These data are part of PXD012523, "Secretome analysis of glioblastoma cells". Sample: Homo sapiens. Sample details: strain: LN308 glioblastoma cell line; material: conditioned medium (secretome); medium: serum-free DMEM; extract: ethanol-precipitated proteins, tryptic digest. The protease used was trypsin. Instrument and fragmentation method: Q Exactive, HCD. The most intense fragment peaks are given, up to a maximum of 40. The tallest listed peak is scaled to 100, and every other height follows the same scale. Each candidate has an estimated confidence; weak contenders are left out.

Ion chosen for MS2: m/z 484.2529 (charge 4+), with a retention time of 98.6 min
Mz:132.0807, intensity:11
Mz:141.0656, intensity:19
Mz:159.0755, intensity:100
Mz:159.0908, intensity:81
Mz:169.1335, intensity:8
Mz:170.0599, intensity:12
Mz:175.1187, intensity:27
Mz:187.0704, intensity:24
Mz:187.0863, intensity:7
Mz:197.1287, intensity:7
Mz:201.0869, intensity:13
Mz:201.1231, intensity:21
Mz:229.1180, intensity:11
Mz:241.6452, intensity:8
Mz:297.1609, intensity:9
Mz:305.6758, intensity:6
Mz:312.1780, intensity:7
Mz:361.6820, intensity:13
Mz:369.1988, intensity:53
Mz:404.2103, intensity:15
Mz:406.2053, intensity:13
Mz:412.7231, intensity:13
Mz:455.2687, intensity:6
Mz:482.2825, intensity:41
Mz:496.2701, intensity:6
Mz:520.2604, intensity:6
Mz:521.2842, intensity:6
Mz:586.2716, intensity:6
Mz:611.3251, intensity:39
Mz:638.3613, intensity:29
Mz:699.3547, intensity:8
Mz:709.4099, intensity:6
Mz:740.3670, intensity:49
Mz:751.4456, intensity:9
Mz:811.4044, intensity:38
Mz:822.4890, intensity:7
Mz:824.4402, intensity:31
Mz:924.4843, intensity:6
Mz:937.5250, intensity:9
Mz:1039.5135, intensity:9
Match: DAWGRLPVDLAEELGHR
P(correct): 99%
Error: +1.0 ppm
Matched intensity: 76%
Bonds covered: 13 of 16
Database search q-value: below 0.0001
From protein: Cyclin-dependent kinase inhibitor 2A (CDKN2A, P42771)
Position in protein: 108-124
Organism: Homo sapiens
Observed mass: 1932.982 Da
What each peak is: 175.12 is y1 | 312.18 is y2 | 369.20 is y3 | 482.28 is y4 | 241.65 is y4^2 | 611.33 is y5 | 740.37 is y6 | 811.40 is y7 | 406.21 is y7^2 | 924.48 is y8 | 1039.51 is y9 | 520.26 is y9^2 | 521.28 is y14^3 | 187.07 is b2 | 586.27 is b5 | 699.35 is b6 | 297.16 is y5-H2O^2 | 361.68 is y6-H2O^2 | 159.08 is a2 | 169.13 is PV-CO internal | 197.13 is PV internal | 201.09 is AE internal | 201.12 is DL-CO internal | 229.12 is DL internal | 159.09 is W immonium